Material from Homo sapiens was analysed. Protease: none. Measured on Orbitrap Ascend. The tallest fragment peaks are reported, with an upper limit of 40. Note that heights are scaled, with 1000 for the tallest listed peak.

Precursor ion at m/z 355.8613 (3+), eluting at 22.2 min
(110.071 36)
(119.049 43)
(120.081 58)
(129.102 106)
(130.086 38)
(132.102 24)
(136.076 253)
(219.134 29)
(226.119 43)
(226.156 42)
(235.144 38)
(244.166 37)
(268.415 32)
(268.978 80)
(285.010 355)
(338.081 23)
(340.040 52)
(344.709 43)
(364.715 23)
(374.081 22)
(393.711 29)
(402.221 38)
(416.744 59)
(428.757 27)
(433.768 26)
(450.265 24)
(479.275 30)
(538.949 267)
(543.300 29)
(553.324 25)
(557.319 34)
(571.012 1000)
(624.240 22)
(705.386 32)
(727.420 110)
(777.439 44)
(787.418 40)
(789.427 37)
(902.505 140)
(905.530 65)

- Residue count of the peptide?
  Its length is 9 residues.

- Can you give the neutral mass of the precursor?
  1064.562 Da, calculated as (m/z − 1.00728) × 3.

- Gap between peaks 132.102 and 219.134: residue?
  Measured gap 87.032 versus residue mass 87.032: a match to serine (S).

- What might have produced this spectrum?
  {"YVDRGKQSL": "confident, 99%"}

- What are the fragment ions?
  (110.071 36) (?)
(119.049 43) (?)
(120.081 58) (?)
(129.102 106) (?)
(130.086 38) (?)
(132.102 24) (y1+)
(136.076 253) (immonium Y)
(219.134 29) (y2+)
(226.119 43) (?)
(226.156 42) (?)
(235.144 38) (a2+)
(244.166 37) (?)
(268.415 32) (?)
(268.978 80) (?)
(285.010 355) (?)
(338.081 23) (?)
(340.040 52) (?)
(344.709 43) (y6++)
(364.715 23) (?)
(374.081 22) (?)
(393.711 29) (y7-NH3++)
(402.221 38) (y7++)
(416.744 59) (?)
(428.757 27) (?)
(433.768 26) (?)
(450.265 24) (?)
(479.275 30) (?)
(538.949 267) (?)
(543.300 29) (?)
(553.324 25) (?)
(557.319 34) (?)
(571.012 1000) (?)
(624.240 22) (?)
(705.386 32) (?)
(727.420 110) (?)
(777.439 44) (?)
(787.418 40) (?)
(789.427 37) (?)
(902.505 140) (y8+)
(905.530 65) (?)